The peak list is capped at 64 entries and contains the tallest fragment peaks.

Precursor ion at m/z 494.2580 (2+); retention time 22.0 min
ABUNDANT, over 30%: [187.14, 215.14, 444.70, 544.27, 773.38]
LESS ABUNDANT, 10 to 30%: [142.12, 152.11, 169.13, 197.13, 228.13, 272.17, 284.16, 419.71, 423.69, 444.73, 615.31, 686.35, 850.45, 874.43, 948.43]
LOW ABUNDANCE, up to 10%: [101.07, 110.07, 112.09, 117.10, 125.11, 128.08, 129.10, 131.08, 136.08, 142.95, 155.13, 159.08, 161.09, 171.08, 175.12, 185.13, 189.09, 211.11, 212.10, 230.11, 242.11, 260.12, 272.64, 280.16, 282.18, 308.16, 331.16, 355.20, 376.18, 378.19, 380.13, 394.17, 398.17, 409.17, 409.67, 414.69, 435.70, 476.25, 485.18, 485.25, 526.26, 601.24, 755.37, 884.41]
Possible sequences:
1. LTSAAPAGGDK (99%)
Error: -1.8 ppm; Share of listed intensity explained: 60%; Bonds covered: 6 of 10; Source protein: Y-box-binding protein 1 (YBX1, P67809); Protein positions: 42-52
Fragment assignments: y9 (773.38), y6 (544.27), a2 (187.14), b2 (215.14), y7 (615.31), y10 (874.43), y8 (686.35), b2-H2O (197.13), b3-H2O (284.16), y6++ (272.64), SA internal (159.08), TSAA internal (331.16), parent-H2O++ (485.25), PAGGD internal (398.17), y4 (376.18), SAA-H2O internal (212.10), TS-H2O internal (171.08), y6-H2O (526.26), SA-CO internal (131.08), TS internal (189.09), b4-H2O (355.20), y9-H2O++ (378.19), TSA internal (260.12), TS-CO internal (161.09), y7++ (308.16), y1-H2O (129.10), y9-H2O (755.37), TSA-H2O internal (242.11), SAA internal (230.11)

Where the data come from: Species of origin: Homo sapiens. The sample: material: cells; strain: 143B.TK- and its rho0 derivative (mixed); method: SILAC labelling, Q Exactive; silac mix: rho0 cells versus parental 143B.TK- cells. Tandem mass spectra were obtained by HCD.